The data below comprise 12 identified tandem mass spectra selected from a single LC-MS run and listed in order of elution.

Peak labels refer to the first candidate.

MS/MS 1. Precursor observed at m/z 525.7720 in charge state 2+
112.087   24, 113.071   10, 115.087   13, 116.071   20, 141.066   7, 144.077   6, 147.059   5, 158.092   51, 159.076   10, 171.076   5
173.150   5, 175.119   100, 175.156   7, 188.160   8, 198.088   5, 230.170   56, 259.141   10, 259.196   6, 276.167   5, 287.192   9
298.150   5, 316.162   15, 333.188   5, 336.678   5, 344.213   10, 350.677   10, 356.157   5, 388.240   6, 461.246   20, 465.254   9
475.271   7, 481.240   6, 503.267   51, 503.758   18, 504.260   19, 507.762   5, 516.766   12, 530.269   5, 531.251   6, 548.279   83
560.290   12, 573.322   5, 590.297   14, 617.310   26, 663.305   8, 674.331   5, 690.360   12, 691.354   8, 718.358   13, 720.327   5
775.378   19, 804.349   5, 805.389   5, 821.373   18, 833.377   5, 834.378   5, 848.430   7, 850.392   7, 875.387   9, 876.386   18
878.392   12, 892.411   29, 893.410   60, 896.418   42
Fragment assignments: 175.119 [y1 +R]; 276.167 [y2 +T]; 333.188 [y3 +G]; 548.279 [y6 +GGT]; 663.305 [y7 +D]; 287.192 [b1 +(+229.16)-G]; 388.240 [b2 +T]; 503.267 [b3 +D]; 560.290 [b4 +G]; 617.310 [b5 +G]; 718.358 [b6 +T]; 775.378 [b7 +G]; 158.092 [y1-NH3]; 259.141 [y2-NH3]; 316.162 [y3-NH3]; 530.269 [y6-H2O]; 531.251 [y6-NH3]; 259.196 [a1]; 475.271 [a3]; 690.360 [a6]; 516.766 [precursor-H2O++]; 141.066 [internal GT-H2O]; 159.076 [internal GT]; 112.087 [imm. R-NH3]; 230.170 [cleaved tag]
Assignment: (+229.16)-GTDGGTGTR
Est. probability: 99%
Lower-ranked matches: none
Calculated monoisotopic mass: 1049.5304 Da
Protein's organism: Homo sapiens

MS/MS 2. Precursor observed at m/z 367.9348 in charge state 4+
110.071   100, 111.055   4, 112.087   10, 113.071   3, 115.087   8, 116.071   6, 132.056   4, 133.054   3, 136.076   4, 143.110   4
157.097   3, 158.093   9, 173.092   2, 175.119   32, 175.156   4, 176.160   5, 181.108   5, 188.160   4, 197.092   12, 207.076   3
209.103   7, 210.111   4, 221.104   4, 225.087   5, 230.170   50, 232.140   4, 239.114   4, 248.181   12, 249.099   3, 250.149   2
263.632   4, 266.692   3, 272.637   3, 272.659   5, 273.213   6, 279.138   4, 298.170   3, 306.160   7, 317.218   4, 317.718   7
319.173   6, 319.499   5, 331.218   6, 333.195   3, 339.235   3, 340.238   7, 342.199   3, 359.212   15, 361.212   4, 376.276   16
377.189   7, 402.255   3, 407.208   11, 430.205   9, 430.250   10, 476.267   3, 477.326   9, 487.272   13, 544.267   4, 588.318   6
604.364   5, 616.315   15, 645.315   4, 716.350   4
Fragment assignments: 175.119 [y1 +R]; 306.160 [y2 +M]; 407.208 [y3 +T]; 544.267 [y4 +H]; 272.637 [y4++]; 645.315 [y5 +T]; 716.350 [y6 +A]; 359.212 [b1 +(+229.16)-E]; 430.250 [b2 +A]; 487.272 [b3 +G]; 616.315 [b4 +E]; 377.189 [b5++ +H]; 158.093 [y1-NH3]; 263.632 [y4-H2O++]; 331.218 [a1]; 402.255 [a2]; 588.318 [a4]; 173.092 [internal AT]; 181.108 [internal HA-CO]; 209.103 [internal HA]; 221.104 [internal TH-H2O]; 239.114 [internal TH]; 110.071 [imm. H]; 112.087 [imm. R-NH3]; 230.170 [cleaved tag]
Assignment: (+229.16)-EAGEHATHTMR
Est. probability: 99%
Lower-ranked matches: none
Calculated monoisotopic mass: 1467.7092 Da
Protein's organism: Homo sapiens

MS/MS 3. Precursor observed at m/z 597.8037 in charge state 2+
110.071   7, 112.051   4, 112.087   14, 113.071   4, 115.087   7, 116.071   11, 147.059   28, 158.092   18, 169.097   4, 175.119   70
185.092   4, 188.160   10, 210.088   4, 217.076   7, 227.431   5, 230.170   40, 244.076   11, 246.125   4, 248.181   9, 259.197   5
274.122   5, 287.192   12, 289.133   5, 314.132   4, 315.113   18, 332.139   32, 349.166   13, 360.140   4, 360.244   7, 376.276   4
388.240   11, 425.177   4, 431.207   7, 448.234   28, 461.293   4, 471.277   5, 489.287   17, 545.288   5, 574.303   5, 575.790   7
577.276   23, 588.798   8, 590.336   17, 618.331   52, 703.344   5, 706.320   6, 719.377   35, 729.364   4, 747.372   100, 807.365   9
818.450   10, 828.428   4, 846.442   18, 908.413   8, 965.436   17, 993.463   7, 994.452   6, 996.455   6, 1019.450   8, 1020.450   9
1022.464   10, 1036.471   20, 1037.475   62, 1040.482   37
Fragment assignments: 175.119 [y1 +R]; 349.166 [y2 +C[+71.0371]]; 448.234 [y3 +V]; 577.276 [y4 +E]; 706.320 [y5 +E]; 807.365 [y6 +T]; 908.413 [y7 +T]; 287.192 [b1 +[+229.1629]-G]; 388.240 [b2 +T]; 489.287 [b3 +T]; 618.331 [b4 +E]; 747.372 [b5 +E]; 846.442 [b6 +V]; 158.092 [y1-NH3]; 332.139 [y2-NH3]; 431.207 [y3-NH3]; 471.277 [b3-H2O]; 729.364 [b5-H2O]; 828.428 [b6-H2O]; 259.197 [a1]; 360.244 [a2]; 461.293 [a3]; 590.336 [a4]; 719.377 [a5]; 818.450 [a6]; 588.798 [precursor-H2O++]; 246.125 [internal VC[+71.0371]-CO]; 274.122 [internal VC[+71.0371]]; 360.140 [internal TEE]; 112.087 [imm. R-NH3]; 230.170 [cleaved tag]
Assignment: [+229.1629]-GTTEEVC[+71.0371]R
Est. probability: 90%
Lower-ranked matches: none

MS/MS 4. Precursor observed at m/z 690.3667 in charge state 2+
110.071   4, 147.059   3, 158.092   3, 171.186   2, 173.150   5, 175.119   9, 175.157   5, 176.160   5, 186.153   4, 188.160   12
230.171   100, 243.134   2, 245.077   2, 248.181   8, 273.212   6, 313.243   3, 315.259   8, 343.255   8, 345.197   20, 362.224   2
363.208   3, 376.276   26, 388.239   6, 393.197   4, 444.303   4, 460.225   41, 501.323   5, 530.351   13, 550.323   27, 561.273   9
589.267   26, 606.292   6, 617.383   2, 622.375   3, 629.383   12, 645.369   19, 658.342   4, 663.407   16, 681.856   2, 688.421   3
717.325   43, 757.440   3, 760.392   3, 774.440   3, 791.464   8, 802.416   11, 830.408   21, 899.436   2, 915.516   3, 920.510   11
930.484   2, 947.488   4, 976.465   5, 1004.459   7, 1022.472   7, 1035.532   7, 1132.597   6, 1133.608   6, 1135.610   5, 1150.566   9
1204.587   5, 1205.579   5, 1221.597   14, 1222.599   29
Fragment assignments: 376.276 [y1 +K[+229.1629]]; 550.323 [y2 +C[+71.0371]]; 663.407 [y3 +L]; 791.464 [y4 +Q]; 920.510 [y5 +E]; 1035.532 [y6 +D]; 345.197 [b1 +[+229.1629]-D]; 460.225 [b2 +D]; 589.267 [b3 +E]; 717.325 [b4 +Q]; 830.408 [b5 +L]; 1004.459 [b6 +C[+71.0371]]; 774.440 [y4-NH3]; 561.273 [a3]; 802.416 [a5]; 976.465 [a6]; 681.856 [precursor-NH3++]; 245.077 [internal DE]; 230.171 [cleaved tag]
Assignment: [+229.1629]-DDEQLC[+71.0371]K[+229.1629]
Est. probability: 90%
Lower-ranked matches: none
Protein's organism: Homo sapiens

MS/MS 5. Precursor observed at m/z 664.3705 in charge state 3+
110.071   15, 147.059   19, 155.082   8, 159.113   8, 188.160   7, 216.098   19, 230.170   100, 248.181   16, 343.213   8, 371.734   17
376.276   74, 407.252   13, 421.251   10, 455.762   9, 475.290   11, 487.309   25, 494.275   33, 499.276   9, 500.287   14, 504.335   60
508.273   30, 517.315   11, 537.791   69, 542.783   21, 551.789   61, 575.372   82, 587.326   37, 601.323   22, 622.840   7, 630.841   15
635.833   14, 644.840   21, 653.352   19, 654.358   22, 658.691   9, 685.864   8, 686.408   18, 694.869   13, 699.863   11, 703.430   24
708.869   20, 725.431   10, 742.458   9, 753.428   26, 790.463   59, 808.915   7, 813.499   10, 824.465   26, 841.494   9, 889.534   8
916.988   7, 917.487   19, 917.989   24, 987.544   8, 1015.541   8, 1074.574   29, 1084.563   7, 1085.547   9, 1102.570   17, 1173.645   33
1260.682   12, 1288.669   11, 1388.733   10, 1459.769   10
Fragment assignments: 376.276 [y1 +K[+229.1629]]; 504.335 [y2 +Q]; 575.372 [y3 +A]; 703.430 [y4 +Q]; 790.463 [y5 +S]; 889.534 [y6 +V]; 517.315 [b2 +[+229.1629]-MR]; 841.494 [b6]; 421.251 [b6++]; 1015.541 [b7 +C[+71.0371]]; 508.273 [b7++]; 1102.570 [b8 +S]; 551.789 [b8++]; 601.323 [b9++ +V]; 1288.669 [b10 +S]; 644.840 [b10++]; 708.869 [b11++ +Q]; 487.309 [y2-NH3]; 686.408 [y4-NH3]; 500.287 [b2-NH3]; 654.358 [b4-NH3]; 753.428 [b5-NH3]; 824.465 [b6-NH3]; 1084.563 [b8-H2O]; 1085.547 [b8-NH3]; 542.783 [b8-H2O++]; 635.833 [b10-H2O++]; 699.863 [b11-H2O++]; 813.499 [a6]; 987.544 [a7]; 1074.574 [a8]; 1260.682 [a10]; 658.691 [precursor-NH3+++]; 155.082 [internal PG]; 216.098 [internal SQ]; 230.170 [cleaved tag]
Assignment: [+229.1629]-MRPGVAC[+71.0371]SVSQAQK[+229.1629]
Est. probability: 90%
Lower-ranked matches: none
Protein's organism: Homo sapiens

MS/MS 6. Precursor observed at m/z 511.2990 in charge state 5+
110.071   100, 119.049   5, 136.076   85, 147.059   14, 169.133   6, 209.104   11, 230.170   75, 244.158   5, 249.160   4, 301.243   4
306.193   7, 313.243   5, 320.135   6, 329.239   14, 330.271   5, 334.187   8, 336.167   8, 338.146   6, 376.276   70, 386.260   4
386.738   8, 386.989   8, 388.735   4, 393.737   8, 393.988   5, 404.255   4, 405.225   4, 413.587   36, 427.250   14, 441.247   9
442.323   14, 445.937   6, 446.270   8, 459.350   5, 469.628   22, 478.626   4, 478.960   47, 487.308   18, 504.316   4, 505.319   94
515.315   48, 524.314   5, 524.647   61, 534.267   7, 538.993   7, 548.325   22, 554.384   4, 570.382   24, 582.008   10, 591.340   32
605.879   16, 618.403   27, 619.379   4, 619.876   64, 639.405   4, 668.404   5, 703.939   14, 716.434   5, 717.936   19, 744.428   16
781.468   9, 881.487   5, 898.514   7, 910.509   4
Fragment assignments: 376.276 [y1 +K[+229.1629]]; 505.319 [y2 +E]; 618.403 [y3 +L]; 781.468 [y4 +Y]; 910.509 [y5 +E]; 329.239 [b1 +[+229.1629]-V]; 442.323 [b2 +L]; 570.382 [b3 +Q]; 744.428 [b4 +C[+71.0371]]; 881.487 [b5 +H]; 441.247 [b5++]; 619.876 [b6++ +K[+229.1629]]; 413.587 [b6+++]; 668.404 [b7++ +P]; 445.937 [b7+++]; 717.936 [b8++ +V]; 478.960 [b8+++]; 524.647 [b9+++ +H]; 548.325 [b10+++ +A]; 591.340 [b11+++ +E]; 487.308 [y2-H2O]; 244.158 [y2-H2O++]; 301.243 [a1]; 716.434 [a4]; 209.104 [internal HA]; 320.135 [internal HAE-H2O]; 334.187 [internal PVH]; 338.146 [internal HAE]; 405.225 [internal PVHA]; 534.267 [internal PVHAE]; 554.384 [internal K[+229.1629]PV]; 110.071 [imm. H]; 136.076 [imm. Y]; 230.170 [cleaved tag]; 446.270 [b7+++ isotope]
Assignment: [+229.1629]-VLQC[+71.0371]HK[+229.1629]PVHAEYLEK[+229.1629]
Est. probability: 90%
Lower-ranked matches: none

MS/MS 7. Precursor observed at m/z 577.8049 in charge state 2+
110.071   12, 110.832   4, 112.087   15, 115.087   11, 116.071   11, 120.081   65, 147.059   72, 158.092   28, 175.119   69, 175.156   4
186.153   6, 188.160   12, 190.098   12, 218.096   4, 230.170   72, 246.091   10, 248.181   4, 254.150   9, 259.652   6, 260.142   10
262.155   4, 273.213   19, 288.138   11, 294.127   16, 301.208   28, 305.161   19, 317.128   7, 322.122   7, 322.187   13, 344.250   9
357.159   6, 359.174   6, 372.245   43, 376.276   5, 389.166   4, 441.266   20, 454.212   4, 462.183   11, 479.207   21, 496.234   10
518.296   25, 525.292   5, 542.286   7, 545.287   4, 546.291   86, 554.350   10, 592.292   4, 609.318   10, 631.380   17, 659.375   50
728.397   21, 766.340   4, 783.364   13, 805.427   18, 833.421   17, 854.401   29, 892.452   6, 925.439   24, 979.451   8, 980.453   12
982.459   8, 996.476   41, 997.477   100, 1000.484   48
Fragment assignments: 175.119 [y1 +R]; 322.187 [y2 +F]; 496.234 [y3 +C[+71.0371]]; 609.318 [y4 +L]; 305.161 [y4++]; 783.364 [y5 +C[+71.0371]]; 854.401 [y6 +A]; 301.208 [b1 +[+229.1629]-A]; 372.245 [b2 +A]; 546.291 [b3 +C[+71.0371]]; 659.375 [b4 +L]; 833.421 [b5 +C[+71.0371]]; 158.092 [y1-NH3]; 479.207 [y3-NH3]; 592.292 [y4-NH3]; 766.340 [y5-NH3]; 273.213 [a1]; 344.250 [a2]; 518.296 [a3]; 631.380 [a4]; 805.427 [a5]; 218.096 [internal AC[+71.0371]-CO]; 246.091 [internal AC[+71.0371]]; 260.142 [internal C[+71.0371]L-CO]; 288.138 [internal C[+71.0371]L]; 294.127 [internal C[+71.0371]F-CO]; 322.122 [internal C[+71.0371]F]; 359.174 [internal AC[+71.0371]L]; 462.183 [internal C[+71.0371]LC[+71.0371]]; 112.087 [imm. R-NH3]; 120.081 [imm. F]; 230.170 [cleaved tag]
Assignment: [+229.1629]-AAC[+71.0371]LC[+71.0371]FR
Est. probability: 90%
Lower-ranked matches: none

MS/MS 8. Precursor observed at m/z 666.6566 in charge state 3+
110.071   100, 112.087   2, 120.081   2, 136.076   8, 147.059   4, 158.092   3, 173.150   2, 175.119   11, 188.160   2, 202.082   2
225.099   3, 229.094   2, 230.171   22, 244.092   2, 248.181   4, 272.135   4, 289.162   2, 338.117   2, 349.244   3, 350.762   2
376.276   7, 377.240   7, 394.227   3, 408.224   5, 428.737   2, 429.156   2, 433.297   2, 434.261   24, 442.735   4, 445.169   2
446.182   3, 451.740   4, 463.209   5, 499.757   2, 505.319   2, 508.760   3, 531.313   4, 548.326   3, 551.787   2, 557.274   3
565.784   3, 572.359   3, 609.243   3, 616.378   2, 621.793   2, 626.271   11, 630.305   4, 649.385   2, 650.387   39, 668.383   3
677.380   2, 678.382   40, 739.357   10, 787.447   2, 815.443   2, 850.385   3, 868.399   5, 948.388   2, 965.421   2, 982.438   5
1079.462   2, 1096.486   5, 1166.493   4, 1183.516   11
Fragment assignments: 175.119 [y1 +R]; 289.162 [y2 +N]; 463.209 [y3 +C[+71.0371]]; 626.271 [y4 +Y]; 739.357 [y5 +I]; 868.399 [y6 +E]; 982.438 [y7 +N]; 1096.486 [y8 +N]; 1183.516 [y9 +S]; 377.240 [b1 +[+229.1629]-F]; 434.261 [b2 +G]; 531.313 [b3 +P]; 678.382 [b4 +F]; 815.443 [b5 +H]; 408.224 [b5++]; 451.740 [b6++ +S]; 508.760 [b7++ +N]; 565.784 [b8++ +N]; 630.305 [b9++ +E]; 158.092 [y1-NH3]; 272.135 [y2-NH3]; 446.182 [y3-NH3]; 609.243 [y4-NH3]; 850.385 [y6-H2O]; 965.421 [y7-NH3]; 1079.462 [y8-NH3]; 1166.493 [y9-NH3]; 442.735 [b6-H2O++]; 499.757 [b7-H2O++]; 557.274 [b8-NH3++]; 621.793 [b9-NH3++]; 349.244 [a1]; 650.387 [a4]; 787.447 [a5]; 202.082 [internal SN]; 225.099 [internal HS]; 229.094 [internal NN]; 244.092 [internal NE]; 338.117 [internal YC[+71.0371]]; 445.169 [internal SNNE]; 110.071 [imm. H]; 112.087 [imm. R-NH3]; 120.081 [imm. F]; 136.076 [imm. Y]; 230.171 [cleaved tag]
Assignment: [+229.1629]-FGPFHSNNEIYC[+71.0371]NR
Est. probability: 90%
Lower-ranked matches: none
Protein's organism: Homo sapiens

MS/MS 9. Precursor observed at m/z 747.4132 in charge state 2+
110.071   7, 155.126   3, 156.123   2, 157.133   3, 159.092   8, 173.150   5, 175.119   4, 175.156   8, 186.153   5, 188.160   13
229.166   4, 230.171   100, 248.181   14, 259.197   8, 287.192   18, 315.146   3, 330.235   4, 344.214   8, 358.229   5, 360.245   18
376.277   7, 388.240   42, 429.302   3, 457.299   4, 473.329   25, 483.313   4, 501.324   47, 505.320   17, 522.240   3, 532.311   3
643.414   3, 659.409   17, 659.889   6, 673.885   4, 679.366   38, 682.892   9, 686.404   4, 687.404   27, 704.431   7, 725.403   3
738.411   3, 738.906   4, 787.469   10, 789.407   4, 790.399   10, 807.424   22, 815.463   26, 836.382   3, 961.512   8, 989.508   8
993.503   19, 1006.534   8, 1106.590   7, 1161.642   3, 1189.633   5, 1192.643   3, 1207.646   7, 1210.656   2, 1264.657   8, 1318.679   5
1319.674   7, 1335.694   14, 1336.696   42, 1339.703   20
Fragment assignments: 505.320 [y2 +K[+229.1629]E]; 679.366 [y3 +C[+71.0371]]; 807.424 [y4 +Q]; 993.503 [y5 +W]; 1106.590 [y6 +L]; 1207.646 [y7 +T]; 287.192 [b1 +[+229.1629]-G]; 388.240 [b2 +T]; 501.324 [b3 +L]; 687.404 [b4 +W]; 815.463 [b5 +Q]; 989.508 [b6 +C[+71.0371]]; 673.885 [b7++ +K[+229.1629]]; 789.407 [y4-H2O]; 790.399 [y4-NH3]; 1189.633 [y7-H2O]; 483.313 [b3-H2O]; 259.197 [a1]; 360.245 [a2]; 473.329 [a3]; 659.409 [a4]; 787.469 [a5]; 961.512 [a6]; 738.411 [precursor-H2O++]; 738.906 [precursor-NH3++]; 315.146 [internal WQ]; 532.311 [internal C[+71.0371]K[+229.1629]]; 159.092 [imm. W]; 230.171 [cleaved tag]
Assignment: [+229.1629]-GTLWQC[+71.0371]K[+229.1629]E
Est. probability: 90%
Lower-ranked matches: none
Protein's organism: Homo sapiens

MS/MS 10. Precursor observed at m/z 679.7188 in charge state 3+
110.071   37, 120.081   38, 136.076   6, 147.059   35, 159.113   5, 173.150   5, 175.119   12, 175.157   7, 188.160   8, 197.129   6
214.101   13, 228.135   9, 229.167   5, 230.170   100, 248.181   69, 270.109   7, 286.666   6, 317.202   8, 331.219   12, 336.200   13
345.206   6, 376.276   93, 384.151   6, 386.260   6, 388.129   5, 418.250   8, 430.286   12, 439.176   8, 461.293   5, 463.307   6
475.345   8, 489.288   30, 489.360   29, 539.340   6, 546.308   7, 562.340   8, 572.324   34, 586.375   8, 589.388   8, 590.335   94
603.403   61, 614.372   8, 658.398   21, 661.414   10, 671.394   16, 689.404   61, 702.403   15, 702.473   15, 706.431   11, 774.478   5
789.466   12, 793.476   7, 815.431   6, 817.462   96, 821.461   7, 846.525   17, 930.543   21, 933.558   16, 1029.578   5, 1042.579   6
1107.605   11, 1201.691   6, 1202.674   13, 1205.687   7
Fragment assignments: 376.276 [y1 +K[+229.1629]]; 489.360 [y2 +L]; 603.403 [y3 +N]; 702.473 [y4 +V]; 846.525 [y6 +GS]; 933.558 [y7 +S]; 1107.605 [y8 +C[+71.0371]]; 317.202 [b1 +[+229.1629]-S]; 418.250 [b2 +T]; 489.288 [b3 +A]; 590.335 [b4 +T]; 689.404 [b5 +V]; 817.462 [b6 +Q]; 930.543 [b7 +I]; 586.375 [y3-NH3]; 1202.674 [y9-H2O]; 572.324 [b4-H2O]; 671.394 [b5-H2O]; 461.293 [a3]; 562.340 [a4]; 789.466 [a6]; 228.135 [internal VQ]; 230.170 [cleaved tag]
Assignment: [+229.1629]-STATVQIC[+71.0371]SGSVNLK[+229.1629]
Est. probability: 90%
Lower-ranked matches: none
Protein's organism: Homo sapiens

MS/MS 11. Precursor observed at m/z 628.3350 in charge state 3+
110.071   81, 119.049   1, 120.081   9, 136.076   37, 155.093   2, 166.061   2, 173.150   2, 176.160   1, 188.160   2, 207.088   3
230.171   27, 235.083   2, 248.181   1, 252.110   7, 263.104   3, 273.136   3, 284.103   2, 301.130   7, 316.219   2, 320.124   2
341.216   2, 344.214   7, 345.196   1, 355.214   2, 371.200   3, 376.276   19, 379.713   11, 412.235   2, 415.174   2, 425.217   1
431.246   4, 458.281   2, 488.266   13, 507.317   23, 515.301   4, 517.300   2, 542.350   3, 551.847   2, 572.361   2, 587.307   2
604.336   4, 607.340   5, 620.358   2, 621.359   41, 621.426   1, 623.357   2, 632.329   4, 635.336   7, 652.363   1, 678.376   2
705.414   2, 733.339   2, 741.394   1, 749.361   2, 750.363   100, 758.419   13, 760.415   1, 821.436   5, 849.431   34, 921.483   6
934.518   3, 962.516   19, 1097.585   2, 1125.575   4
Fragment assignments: 376.276 [y1 +K(+229.16)]; 507.317 [y2 +M]; 621.359 [y3 +N]; 758.419 [y4 +H]; 379.713 [y4++]; 921.483 [y5 +Y]; 344.214 [b1 +(+229.16)-N]; 431.246 [b2 +S]; 488.266 [b3 +G]; 635.336 [b4 +F]; 750.363 [b5 +D]; 849.431 [b6 +V]; 962.516 [b7 +L]; 1125.575 [b8 +Y]; 604.336 [y3-NH3]; 741.394 [y4-NH3]; 371.200 [y4-NH3++]; 733.339 [b5-NH3]; 316.219 [a1]; 607.340 [a4]; 821.436 [a6]; 934.518 [a7]; 1097.585 [a8]; 252.110 [internal HN]; 263.104 [internal FD]; 273.136 [internal YH-CO]; 301.130 [internal YH]; 320.124 [internal GFD]; 415.174 [internal YHN]; 110.071 [imm. H]; 120.081 [imm. F]; 136.076 [imm. Y]; 230.171 [cleaved tag]
Assignment: (+229.16)-NSGFDVLYHNMK(+229.16)
Est. probability: 99%
Lower-ranked matches: none
Calculated monoisotopic mass: 1881.9813 Da
Protein's organism: Homo sapiens

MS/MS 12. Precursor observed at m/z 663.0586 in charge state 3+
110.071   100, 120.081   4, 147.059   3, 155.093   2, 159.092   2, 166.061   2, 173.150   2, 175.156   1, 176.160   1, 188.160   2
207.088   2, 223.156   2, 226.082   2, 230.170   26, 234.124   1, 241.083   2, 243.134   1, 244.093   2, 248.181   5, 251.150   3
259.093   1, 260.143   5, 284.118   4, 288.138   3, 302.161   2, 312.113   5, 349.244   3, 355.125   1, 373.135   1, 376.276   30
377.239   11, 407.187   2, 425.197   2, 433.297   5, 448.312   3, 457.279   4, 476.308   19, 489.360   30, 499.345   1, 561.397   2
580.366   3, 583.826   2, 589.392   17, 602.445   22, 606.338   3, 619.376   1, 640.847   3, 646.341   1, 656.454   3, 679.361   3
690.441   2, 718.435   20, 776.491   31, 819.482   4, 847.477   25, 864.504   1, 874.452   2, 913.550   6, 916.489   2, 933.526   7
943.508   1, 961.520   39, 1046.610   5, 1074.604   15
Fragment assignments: 376.276 [y1 +K[+229.1629]]; 489.360 [y2 +I]; 602.445 [y3 +I]; 776.491 [y4 +C[+71.0371]]; 913.550 [y5 +H]; 457.279 [y5++]; 377.239 [b1 +[+229.1629]-F]; 476.308 [b2 +V]; 589.392 [b3 +I]; 718.435 [b4 +E]; 847.477 [b5 +E]; 961.520 [b6 +N]; 1074.604 [b7 +L]; 606.338 [b8++ +H]; 943.508 [b6-H2O]; 349.244 [a1]; 448.312 [a2]; 561.397 [a3]; 690.441 [a4]; 819.482 [a5]; 933.526 [a6]; 1046.610 [a7]; 223.156 [internal LH-CO]; 226.082 [internal EN-H2O]; 241.083 [internal EE-H2O]; 243.134 [internal IE]; 244.093 [internal EN]; 251.150 [internal LH]; 259.093 [internal EE]; 260.143 [internal C[+71.0371]I-CO]; 284.118 [internal HC[+71.0371]-CO]; 288.138 [internal C[+71.0371]I]; 312.113 [internal HC[+71.0371]]; 355.125 [internal EEN-H2O]; 373.135 [internal EEN]; 425.197 [internal LHC[+71.0371]]; 110.071 [imm. H]; 120.081 [imm. F]; 230.170 [cleaved tag]
Assignment: [+229.1629]-FVIEENLHC[+71.0371]IIK[+229.1629]
Est. probability: 90%
Lower-ranked matches: none
Protein's organism: Homo sapiens

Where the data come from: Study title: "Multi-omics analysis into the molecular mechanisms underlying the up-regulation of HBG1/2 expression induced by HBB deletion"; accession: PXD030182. Organism(s): Homo sapiens. enzyme=trypsin. Setup: LTQ Orbitrap, HCD.